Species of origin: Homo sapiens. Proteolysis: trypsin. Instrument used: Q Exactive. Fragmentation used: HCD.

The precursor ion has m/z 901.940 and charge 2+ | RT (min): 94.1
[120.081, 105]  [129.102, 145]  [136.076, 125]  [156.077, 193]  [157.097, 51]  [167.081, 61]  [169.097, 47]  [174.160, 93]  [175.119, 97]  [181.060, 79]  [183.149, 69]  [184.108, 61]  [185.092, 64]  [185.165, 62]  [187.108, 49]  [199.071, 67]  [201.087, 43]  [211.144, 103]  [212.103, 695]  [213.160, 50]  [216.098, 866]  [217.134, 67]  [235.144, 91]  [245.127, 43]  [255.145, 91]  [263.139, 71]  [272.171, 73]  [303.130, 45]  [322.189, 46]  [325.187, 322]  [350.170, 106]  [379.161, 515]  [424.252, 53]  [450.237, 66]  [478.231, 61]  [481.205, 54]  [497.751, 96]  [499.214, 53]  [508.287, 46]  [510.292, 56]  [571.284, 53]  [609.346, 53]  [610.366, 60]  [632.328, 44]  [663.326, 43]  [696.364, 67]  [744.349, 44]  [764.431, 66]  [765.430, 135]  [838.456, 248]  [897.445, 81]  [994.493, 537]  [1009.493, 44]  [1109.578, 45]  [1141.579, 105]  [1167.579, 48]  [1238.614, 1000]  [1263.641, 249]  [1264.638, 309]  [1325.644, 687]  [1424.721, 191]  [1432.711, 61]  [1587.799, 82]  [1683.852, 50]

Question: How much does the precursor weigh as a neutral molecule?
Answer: 1801.865 Da, the result of (m/z minus 1.00728) times 2.

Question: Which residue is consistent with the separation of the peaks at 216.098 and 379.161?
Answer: The gap amounts to 163.063; the matching residue is tyrosine (Y) at residue mass 163.063.

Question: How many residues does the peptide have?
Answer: It has 16 residues.

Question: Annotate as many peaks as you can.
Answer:
175.119: y1 +R
322.189: y2 +F
508.287: y4 +SV
696.364: y6 +ST
897.445: y8 +SN
994.493: y9 +P
497.751: y9^2
1141.579: y10 +F
571.284: y10^2
1238.614: y11 +P
1325.644: y12 +S
663.326: y12^2
1424.721: y13 +V
1587.799: y14 +Y
216.098: b2 +SQ
379.161: b3 +Y
478.231: b4 +V
199.071: b2-NH3
450.237: a4
157.097: int. SP-CO
167.081: int. SP-H2O
169.097: int. VS-H2O
185.092: int. SP
187.108: int. VS
217.134: int. PF-CO
235.144: int. YV-CO
245.127: int. PF
263.139: int. YV
303.130: int. NST
350.170: int. YVS
120.081: F immonium
136.076: Y immonium

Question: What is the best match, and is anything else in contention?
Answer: SQYVSPFPSNSTSVFR
Estimated confidence: 99%

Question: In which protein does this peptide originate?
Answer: Doublesex- and mab-3-related transcription factor 3 (DMRT3, Q9NQL9), residues 405 to 420.

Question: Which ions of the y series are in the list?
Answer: y1, y2, y4, y6, y8, y9, y10, y11, y12, y13 and y14.

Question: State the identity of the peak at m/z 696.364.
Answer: The signal at m/z 696.364 corresponds to y6, namely the last 6 residues (STSVFR), charge 1+.